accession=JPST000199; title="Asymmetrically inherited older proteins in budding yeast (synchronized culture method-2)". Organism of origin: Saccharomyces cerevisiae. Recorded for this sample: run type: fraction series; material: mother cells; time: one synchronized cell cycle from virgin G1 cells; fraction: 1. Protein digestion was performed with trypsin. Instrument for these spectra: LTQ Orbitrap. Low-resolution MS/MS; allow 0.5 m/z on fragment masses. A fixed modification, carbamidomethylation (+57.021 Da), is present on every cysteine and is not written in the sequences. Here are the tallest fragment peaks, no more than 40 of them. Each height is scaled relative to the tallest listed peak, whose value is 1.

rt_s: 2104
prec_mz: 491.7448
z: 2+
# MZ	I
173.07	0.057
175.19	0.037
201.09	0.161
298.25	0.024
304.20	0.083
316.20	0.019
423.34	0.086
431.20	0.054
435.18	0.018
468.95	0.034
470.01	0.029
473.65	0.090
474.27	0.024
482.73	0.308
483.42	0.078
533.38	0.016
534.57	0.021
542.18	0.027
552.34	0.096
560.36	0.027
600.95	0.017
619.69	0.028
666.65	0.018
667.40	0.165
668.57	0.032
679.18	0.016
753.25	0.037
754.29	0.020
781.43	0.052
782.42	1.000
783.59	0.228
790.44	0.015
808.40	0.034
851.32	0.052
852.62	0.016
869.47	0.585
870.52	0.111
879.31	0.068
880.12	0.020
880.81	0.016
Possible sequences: {"ISDDELER[+6.0201]": "99%"}
PTMs: a heavy SILAC label on R8 | Formula: C33[13C]6H65N11O18 | Monoisotopic mass: 981.4710 Da | Error: +4.1 ppm | Bonds covered: 5 of 7 | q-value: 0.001 | Protein match: DNA-directed RNA polymerase II subunit RPB4 (RPB4, P20433) | Protein's organism: Saccharomyces cerevisiae | Order taken from the database: L6-R8
Interpreted peaks: y6 (782.42), y7 (869.47), p-H2O^2 (482.73), y6 M+1 (783.59), y5 (667.40), b2 (201.09), y7 M+1 (870.52), y4 (552.34), y3 (423.34), a2 (173.07), b4 (431.20), y5 M+1 (668.57), b5-H2O (542.18), b5 (560.36), b3-H2O (298.25), b3 (316.20)